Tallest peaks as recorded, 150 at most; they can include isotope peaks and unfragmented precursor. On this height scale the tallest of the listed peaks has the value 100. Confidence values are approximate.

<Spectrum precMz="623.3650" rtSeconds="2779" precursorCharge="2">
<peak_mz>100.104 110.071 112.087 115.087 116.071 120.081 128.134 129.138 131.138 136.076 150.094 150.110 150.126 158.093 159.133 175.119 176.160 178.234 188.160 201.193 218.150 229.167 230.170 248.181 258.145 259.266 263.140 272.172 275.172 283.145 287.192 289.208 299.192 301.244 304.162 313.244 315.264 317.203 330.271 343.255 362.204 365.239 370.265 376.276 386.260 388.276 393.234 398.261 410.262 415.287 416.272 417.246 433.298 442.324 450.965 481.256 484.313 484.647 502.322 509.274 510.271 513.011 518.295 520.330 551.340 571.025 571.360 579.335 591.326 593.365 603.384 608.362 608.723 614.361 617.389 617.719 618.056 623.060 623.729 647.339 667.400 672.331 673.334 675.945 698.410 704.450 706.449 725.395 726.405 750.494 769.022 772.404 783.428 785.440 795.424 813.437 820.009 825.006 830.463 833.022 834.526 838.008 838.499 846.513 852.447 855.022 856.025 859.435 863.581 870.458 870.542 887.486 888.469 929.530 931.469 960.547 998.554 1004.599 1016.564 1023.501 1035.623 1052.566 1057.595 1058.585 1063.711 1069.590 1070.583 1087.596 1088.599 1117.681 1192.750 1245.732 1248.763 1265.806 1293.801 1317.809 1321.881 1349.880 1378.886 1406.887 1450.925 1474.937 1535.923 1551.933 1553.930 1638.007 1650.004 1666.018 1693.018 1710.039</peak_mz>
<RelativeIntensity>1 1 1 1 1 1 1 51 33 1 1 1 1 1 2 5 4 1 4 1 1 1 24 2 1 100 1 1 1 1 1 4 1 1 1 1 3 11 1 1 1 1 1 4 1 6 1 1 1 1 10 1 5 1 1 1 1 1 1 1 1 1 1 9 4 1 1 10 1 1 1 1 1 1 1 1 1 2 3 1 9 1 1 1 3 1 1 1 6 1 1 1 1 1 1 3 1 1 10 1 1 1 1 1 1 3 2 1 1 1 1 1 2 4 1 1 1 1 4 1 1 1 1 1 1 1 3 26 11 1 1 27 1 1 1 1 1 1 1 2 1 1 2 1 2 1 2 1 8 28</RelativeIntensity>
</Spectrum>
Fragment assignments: 129.14 is reporter ion, 131.14 is reporter ion, 1245.73 is p, 230.17 is intact tag, 317.20 is b1, 579.34 is b3, 830.46 is y5, 416.27 is b2, 520.33 is y3, 667.40 is y4, 726.41 is b4, 388.28 is a2, 433.30 is y2, 551.34 is a3, 929.53 is y6, 376.28 is y1, 289.21 is a1, 698.41 is a4, 813.44 is b5, 398.26 is b2-H2O, 785.44 is a5, 870.46 is b6, 128.13 is reporter ion, 120.08 is imm F, 136.08 is imm Y, 614.36 is p-H2O++, 795.42 is b5-H2O, 415.29 is y2-H2O, 852.45 is b6-H2O, 502.32 is y3-H2O
Call: [+229.1629]-SVYFSGK[+229.1629]
Reliability: 0.99
Calculated mass: 1244.7171 Da; Error: -1.3 ppm; Cleavages seen: 6 of 6; Protein match: DNA-directed RNA polymerase subunit beta (rpoB, P37870); Neutral mass: 1244.715 Da; Cleavage: one end was not made by the enzyme; Residues the ladder does not order: none

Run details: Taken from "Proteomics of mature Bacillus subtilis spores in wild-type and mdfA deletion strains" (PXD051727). The sample under study is from Bacillus subtilis PY79. The sample: strain: PY79; material: mature spores; extract: high pH reversed-phase peptide fraction; fraction: 6. Cleaved with trypsin. Recorded on Orbitrap Fusion.